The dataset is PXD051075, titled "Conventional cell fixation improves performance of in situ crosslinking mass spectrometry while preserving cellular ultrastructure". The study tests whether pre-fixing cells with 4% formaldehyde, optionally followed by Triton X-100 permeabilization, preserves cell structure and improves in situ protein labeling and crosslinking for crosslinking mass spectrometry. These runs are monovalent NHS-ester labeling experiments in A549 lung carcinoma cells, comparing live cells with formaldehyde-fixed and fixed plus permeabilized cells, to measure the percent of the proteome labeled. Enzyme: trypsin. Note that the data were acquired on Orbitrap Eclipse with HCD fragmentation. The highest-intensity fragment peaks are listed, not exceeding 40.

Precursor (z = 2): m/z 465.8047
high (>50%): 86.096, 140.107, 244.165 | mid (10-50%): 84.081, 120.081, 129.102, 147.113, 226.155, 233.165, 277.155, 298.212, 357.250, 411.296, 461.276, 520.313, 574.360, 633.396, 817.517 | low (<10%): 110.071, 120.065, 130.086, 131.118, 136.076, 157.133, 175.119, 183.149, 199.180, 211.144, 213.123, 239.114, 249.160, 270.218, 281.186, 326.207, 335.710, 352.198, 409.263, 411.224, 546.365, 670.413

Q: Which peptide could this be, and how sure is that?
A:
1. LK(prop)LYLPK, probability 0.90

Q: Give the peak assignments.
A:
84.081: immonium K-NH3
86.096: immonium L/I
129.102: y(1)-H2O
130.086: y(1)-NH3
136.076: immonium Y
147.113: y(1)
183.149: internal LP-CO
211.144: internal LP
226.155: y(2)-H2O
244.165: y(2)
249.160: internal LY-CO
270.218: a(2)
277.155: internal LY
281.186: b(2)-NH3
298.212: b(2)
335.710: b(5)-NH3++
357.250: y(3)
409.263: y(6)++
411.296: b(3)
461.276: internal K(prop)LY
520.313: y(4)
546.365: a(4)
574.360: b(4)
633.396: y(5)
670.413: b(5)-NH3
817.517: y(6)

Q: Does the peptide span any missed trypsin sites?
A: No missed sites.

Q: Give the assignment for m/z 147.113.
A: The peak at m/z 147.113 is the ion y(1), which here means the last residue (K), charge 1+.